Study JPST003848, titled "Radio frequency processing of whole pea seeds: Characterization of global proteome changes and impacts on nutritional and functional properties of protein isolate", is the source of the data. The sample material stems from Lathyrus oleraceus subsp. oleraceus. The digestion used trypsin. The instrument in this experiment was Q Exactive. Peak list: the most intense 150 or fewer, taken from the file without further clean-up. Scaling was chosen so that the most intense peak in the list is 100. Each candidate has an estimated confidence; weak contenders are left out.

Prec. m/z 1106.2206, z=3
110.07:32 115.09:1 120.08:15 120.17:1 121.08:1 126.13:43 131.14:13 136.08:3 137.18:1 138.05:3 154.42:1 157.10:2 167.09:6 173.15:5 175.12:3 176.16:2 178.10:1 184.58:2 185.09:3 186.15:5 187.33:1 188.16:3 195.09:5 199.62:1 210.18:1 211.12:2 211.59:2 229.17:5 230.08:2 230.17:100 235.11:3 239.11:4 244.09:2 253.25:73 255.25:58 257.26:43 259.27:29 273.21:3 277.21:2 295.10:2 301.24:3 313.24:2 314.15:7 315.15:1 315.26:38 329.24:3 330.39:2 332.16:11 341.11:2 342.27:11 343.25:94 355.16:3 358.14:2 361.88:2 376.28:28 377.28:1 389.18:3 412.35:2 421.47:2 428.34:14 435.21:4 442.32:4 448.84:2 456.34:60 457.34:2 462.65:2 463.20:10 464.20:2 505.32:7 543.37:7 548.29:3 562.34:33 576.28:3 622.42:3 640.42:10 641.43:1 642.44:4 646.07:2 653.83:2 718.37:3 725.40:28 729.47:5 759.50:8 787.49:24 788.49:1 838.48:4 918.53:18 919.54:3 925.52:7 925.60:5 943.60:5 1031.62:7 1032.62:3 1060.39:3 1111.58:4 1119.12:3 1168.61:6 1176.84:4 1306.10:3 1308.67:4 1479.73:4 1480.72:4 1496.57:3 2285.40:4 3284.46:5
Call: (+229.16)-IIPSFMIQGGDFTHGNGM(+15.99)GGESIYGEK(+229.16) - 0.99
PTMs: a TMT 6/10/11-plex tag on the N-terminus, oxidation on M18 and a TMT 6/10/11-plex tag on K27 | Monoisotopic mass: 3315.6310 Da | Precursor error: +2.7 ppm | Intensity explained: 65% | Cleavages seen: 14 of 26 | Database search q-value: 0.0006 | Organism: Pisum sativum | Residues the ladder does not order: P3-S4, Q8-M18, G20-E21
Annotated peaks: 376.28 [y1+ +K(+229.16)] | 505.32 [y2+ +E] | 562.34 [y3+ +G] | 725.40 [y4+ +Y] | 838.48 [y5+ +I] | 925.52 [y6+ +S] | 1111.58 [y8+ +GE] | 1168.61 [y9+ +G] | 343.25 [b1+ +(+229.16)-I] | 456.34 [b2+ +I] | 640.42 [b4+ +PS] | 787.49 [b5+ +F] | 918.53 [b6+ +M] | 1031.62 [b7+ +I] | 1479.73 [y13-CH4SO+] | 622.42 [b4-H2O+] | 315.26 [a1+] | 428.34 [a2+] | 759.50 [a5+] | 157.10 [int PS-CO] | 185.09 [int PS] | 195.09 [int HG] | 211.12 [int TH-CO] | 230.08 [int GGD] | 235.11 [int SF] | 239.11 [int TH] | 244.09 [int GGE] | 314.15 [int PSF-H2O] | 332.16 [int PSF] | 358.14 [int QGGD] | 463.20 [int PSFM] | 576.28 [int PSFMI] | 110.07 [Imm-H] | 120.08 [Imm-F] | 136.08 [Imm-Y] | 230.17 [whole tag] | 126.13 [reporter ion] | 131.14 [reporter ion] | 121.08 [Imm-F iso1] | 315.15 [int PSF-H2O iso1] | 377.28 [y1+ iso1] | 457.34 [b2+ iso1] | 464.20 [int PSFM iso1] | 641.43 [b4+ iso1] | 788.49 [b5+ iso1] | 919.54 [b6+ iso1] | 1032.62 [b7+ iso1] | 1480.72 [y13-CH4SO+ iso1]